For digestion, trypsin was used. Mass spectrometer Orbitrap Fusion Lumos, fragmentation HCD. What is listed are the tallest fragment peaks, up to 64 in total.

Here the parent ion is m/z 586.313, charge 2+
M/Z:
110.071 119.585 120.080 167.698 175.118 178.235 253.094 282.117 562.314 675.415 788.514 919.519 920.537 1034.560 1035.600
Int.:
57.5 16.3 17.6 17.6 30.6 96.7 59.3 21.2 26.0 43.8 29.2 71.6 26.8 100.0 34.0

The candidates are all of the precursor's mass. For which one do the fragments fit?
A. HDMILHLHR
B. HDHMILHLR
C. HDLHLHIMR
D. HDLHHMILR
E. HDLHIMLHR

HDMILHLHR, listed as A. How many b and y ions match? 6 for A, 4 for B, 4 for C, 4 for D and 4 for E.

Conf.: 0.99
Labelled peaks:
| m/z | ion |
|---|---|
| 1034.560 | y8 |
| 919.519 | y7 |
| 253.094 | b2 |
| 110.071 | Imm-H |
| 675.415 | y5 |
| 175.118 | y1 |
| 562.314 | y4 |